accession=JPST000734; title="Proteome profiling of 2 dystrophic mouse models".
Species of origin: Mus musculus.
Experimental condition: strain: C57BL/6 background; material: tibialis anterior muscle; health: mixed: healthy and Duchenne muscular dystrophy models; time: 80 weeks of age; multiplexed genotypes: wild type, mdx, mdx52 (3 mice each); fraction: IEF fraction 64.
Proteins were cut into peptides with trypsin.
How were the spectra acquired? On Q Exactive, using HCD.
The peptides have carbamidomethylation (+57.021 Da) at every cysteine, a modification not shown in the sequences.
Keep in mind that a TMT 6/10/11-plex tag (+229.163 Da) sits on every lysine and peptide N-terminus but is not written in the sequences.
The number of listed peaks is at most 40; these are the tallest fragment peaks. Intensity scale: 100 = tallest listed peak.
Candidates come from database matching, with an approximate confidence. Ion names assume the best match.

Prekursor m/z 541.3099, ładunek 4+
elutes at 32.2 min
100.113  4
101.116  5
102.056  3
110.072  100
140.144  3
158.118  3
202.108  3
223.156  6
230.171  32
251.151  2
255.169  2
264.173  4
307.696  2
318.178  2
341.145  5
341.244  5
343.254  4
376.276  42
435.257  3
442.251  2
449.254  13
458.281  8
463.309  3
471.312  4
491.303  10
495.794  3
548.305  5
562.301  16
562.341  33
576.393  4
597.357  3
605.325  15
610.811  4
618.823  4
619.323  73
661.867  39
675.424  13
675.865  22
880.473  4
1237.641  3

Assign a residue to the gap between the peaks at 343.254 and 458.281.
Subtraction gives 115.027, which matches the residue mass of aspartate (D) (115.027).

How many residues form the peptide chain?
The peptide has 15 residues.

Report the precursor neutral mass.
2161.210 Da, where the mass equals 4 times (m/z − 1.00728).

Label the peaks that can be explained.
m/z 376.276: y(1)+ +K
m/z 491.303: y(2)+ +D
m/z 562.341: y(3)+ +A
m/z 675.424: y(4)+ +I
m/z 343.254: b(1)+ +I
m/z 458.281: b(2)+ +D
m/z 307.696: b(3)++ +R
m/z 449.254: b(6)++ +PGE
m/z 562.301: b(8)++ +PE
m/z 1237.641: b(9)+ +N
m/z 619.323: b(9)++
m/z 675.865: b(10)++ +L
m/z 597.357: b(3)-NH3+
m/z 880.473: b(6)-NH3+
m/z 610.811: b(9)-NH3++
m/z 223.156: LH-CO internal
m/z 251.151: LH internal
m/z 341.145: PEN internal
m/z 102.056: Imm-E
m/z 110.072: Imm-H
m/z 230.171: tag ion

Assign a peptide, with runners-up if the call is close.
{"IDRPGEPENLHIADK": "very likely"}

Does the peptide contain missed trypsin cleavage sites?
None.

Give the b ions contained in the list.
b1, b2, b3, b6, b8, b9 and b10.

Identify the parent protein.
Titin (Ttn, A2ASS6), residues 19887 to 19901.

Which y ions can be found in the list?
y1, y2, y3 and y4.